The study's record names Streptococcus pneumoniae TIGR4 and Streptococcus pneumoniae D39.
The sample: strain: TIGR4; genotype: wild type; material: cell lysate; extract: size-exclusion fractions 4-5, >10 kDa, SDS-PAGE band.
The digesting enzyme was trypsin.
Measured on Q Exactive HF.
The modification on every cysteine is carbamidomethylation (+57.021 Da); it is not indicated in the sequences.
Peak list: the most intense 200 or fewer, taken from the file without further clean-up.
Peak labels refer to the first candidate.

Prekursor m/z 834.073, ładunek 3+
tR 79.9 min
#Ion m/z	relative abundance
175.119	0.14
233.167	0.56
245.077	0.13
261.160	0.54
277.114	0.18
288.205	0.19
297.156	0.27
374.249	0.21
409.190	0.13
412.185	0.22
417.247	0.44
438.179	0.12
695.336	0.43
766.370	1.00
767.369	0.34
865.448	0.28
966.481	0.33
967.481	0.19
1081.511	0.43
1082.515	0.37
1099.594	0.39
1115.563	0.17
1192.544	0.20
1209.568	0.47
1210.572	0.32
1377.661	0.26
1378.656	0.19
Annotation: 175.119: y1 +R | 288.205: y2 +L | 417.247: y3 +E | 695.336: y5 +YD | 766.370: y6 +A | 865.448: y7 +V | 966.481: y8 +T | 1081.511: y9 +D | 1209.568: y10 +Q | 1377.661: y12 +PA | 261.160: b2 +FL | 374.249: b3 +I | 1192.544: y10-NH3 | 233.167: a2 | 245.077: int DE | 297.156: int PAQ | 412.185: int PAQD | 767.369: y6 isotope | 967.481: y8 isotope | 1082.515: y9 isotope | 1210.572: y10 isotope | 1378.656: y12 isotope
Candidate sequences: {"FLIANTSDFNPAQDTVAYDELR": "99%"}
Modified residues: none | Chemical formula: C111H166N28O38 | Theoretical neutral mass: 2499.1918 Da | Matched intensity: 88% | Species: Streptococcus pneumoniae | Precursor neutral mass: 2499.197 Da | Residues whose order the peaks leave open: F1-L2, A4-N10, P11-A12, Y18-D19